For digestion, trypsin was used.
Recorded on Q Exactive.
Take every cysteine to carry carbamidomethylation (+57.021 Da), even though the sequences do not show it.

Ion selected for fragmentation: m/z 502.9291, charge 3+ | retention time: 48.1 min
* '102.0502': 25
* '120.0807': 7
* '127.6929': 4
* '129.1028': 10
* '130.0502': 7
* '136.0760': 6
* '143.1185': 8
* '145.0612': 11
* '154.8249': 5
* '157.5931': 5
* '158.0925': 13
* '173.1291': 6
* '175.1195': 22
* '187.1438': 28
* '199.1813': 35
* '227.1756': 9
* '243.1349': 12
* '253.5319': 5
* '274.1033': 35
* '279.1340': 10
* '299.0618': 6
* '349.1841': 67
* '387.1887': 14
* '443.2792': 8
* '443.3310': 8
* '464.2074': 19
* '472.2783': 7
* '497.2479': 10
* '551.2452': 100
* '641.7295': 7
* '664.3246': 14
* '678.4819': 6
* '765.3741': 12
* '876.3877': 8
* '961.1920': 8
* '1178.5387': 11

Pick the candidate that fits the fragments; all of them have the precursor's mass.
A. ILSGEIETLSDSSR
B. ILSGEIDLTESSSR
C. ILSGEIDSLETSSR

The peptide is ILSGEIETLSDSSR (A). Matched b and y ions per candidate: 7 for A, 3 for B and 3 for C.

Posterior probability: 99%
Ion assignments: 145.0612 = internal SG; 158.0925 = y1-17; 175.1195 = y1; 199.1813 = a2; 227.1756 = b2; 243.1349 = internal EI; 274.1033 = internal SGE; 349.1841 = y3; 387.1887 = internal LSGE; 464.2074 = y4; 497.2479 = prec-17^3; 551.2452 = y5; 664.3246 = y6; 765.3741 = y7